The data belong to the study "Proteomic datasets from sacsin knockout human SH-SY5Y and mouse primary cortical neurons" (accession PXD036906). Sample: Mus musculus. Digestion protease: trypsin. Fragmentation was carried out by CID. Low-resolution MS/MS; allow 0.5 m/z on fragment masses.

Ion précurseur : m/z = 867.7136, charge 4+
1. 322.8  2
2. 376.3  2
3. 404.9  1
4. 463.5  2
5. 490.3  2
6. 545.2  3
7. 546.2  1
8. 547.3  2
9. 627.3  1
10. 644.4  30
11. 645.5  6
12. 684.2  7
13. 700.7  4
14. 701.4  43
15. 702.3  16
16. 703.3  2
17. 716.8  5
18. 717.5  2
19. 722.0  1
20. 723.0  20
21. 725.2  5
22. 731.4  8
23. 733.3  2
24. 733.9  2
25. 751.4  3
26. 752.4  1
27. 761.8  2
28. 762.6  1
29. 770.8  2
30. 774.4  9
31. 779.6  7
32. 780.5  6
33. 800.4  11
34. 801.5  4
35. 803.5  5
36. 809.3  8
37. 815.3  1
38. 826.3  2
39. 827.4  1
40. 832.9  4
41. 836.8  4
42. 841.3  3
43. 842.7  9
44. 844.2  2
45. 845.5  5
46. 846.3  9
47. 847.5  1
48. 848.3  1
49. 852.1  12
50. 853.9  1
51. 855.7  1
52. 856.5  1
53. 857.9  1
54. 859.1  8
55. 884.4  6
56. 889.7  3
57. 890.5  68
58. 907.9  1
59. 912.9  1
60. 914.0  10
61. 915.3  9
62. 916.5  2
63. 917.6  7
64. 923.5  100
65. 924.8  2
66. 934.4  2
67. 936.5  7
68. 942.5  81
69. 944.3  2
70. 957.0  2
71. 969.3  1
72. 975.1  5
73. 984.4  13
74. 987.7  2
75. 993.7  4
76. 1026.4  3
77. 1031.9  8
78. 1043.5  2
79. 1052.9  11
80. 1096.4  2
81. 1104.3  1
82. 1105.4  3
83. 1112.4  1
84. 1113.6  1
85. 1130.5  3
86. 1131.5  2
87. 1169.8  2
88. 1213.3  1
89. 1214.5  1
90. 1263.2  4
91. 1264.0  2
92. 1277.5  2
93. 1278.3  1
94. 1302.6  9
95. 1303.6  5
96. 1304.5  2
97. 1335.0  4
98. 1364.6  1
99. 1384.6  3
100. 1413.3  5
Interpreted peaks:
- 490.3: y2+
- 545.2: b3+
- 546.2: b3+ 13C
- 644.4: y4+
- 645.5: y4+ 13C
- 701.4: y5+
- 702.3: y5+ 13C
- 723.0: y19+++
- 731.4: b19+++
- 751.4: y12++
- 774.4: b20-H2O+++ or b20-NH3+++
- 800.4: y6+
- 801.5: y6+ 13C
- 841.3: y14-H2O++
- 842.7: y22+++
- 852.1: b22+++
- 890.5: b23+++
- 915.3: y7+
- 923.5: b24+++
- 942.5: b25+++ or y25+++
- 984.4: b17++
- 1052.9: b18++
- 1130.5: y9+
- 1131.5: y9+ 13C
- 1263.2: y22++
- 1302.6: b10+
Possible peptides:
#1 [+229.1629]-VSEPTTVPFDVRPGGVVHSFSQDVGPGNK[+229.1629] [0.99]
Monoisotopic mass: 3466.8251 Da; Share of listed intensity explained: 68%; Source protein: Myeloid-derived growth factor (Mydgf, Q9CPT4); Position in protein: 25-53; Precursor neutral mass: 3466.825 Da; Order not fixed by the main ion series: V1-E3, P4-V7, P8-D10, V11-V17, S21-Q22, P26-G27, N28-K29